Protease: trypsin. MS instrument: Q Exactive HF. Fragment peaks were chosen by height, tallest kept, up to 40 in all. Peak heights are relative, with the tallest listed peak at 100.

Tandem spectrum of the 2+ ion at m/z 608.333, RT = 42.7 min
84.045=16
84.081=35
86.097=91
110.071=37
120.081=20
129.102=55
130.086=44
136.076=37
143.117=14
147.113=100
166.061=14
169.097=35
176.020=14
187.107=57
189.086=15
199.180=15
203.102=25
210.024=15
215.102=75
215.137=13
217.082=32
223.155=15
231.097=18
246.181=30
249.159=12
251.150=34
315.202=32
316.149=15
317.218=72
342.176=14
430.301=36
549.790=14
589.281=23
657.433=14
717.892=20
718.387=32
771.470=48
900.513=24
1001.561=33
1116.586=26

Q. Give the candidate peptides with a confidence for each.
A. VDTENNLIAVK
Confidence in the match: 99%

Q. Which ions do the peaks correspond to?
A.
- 147.113: y1
- 86.097: imm(L/I)
- 215.102: b2
- 317.218: y3
- 187.107: a2
- 129.102: y1-H2O
- 771.470: y7
- 130.086: y1-NH3
- 430.301: y4
- 84.081: imm(K-NH3)
- 1001.561: y9
- 217.082: DT internal
- 246.181: y2
- 1116.586: y10
- 203.102: TE-CO internal
- 900.513: y8
- 231.097: TE internal
- 84.045: imm(E-H2O)
- 189.086: DT-CO internal
- 316.149: b3
- 657.433: y6
- 549.790: y10-H2O²⁺
- 342.176: NNL internal

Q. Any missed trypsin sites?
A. No missed sites.